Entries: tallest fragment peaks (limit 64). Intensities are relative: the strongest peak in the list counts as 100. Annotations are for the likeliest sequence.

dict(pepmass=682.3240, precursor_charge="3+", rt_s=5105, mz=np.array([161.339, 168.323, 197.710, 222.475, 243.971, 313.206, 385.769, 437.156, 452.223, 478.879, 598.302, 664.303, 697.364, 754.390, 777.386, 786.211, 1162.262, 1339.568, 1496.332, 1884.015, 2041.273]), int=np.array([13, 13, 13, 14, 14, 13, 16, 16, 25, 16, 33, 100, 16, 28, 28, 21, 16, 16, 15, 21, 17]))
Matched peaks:
- 452.223: y3
- 664.303: y5
- 777.386: y6
- 598.302: b6
- 697.364: b7
- 754.390: b8
Call: C(+57.02)PAVVAVGPC(+57.02)EQLPDYNR
Estimated confidence: 90%
Runners-up: none close
Molecular formula: C87H137N25O28S2
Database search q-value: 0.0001
Source protein: Mitochondrial-processing peptidase subunit beta (UQCRC1, A0A671VLZ9)
Location: 523-540
Species: Sparus aurata
Measured neutral mass: 2043.950 Da
Order not fixed by the main ion series: C1-A6, P9-Q12, P14-D15, Y16-R18

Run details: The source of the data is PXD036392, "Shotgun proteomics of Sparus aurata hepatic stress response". Biological source: Sparus aurata. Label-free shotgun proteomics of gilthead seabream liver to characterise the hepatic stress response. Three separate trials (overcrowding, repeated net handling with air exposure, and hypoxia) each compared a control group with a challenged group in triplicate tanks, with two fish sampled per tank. Experimental condition: material: liver; trial: net handling; time: 45 days. The enzyme used for digestion was trypsin. What were the spectra measured on? Q Exactive.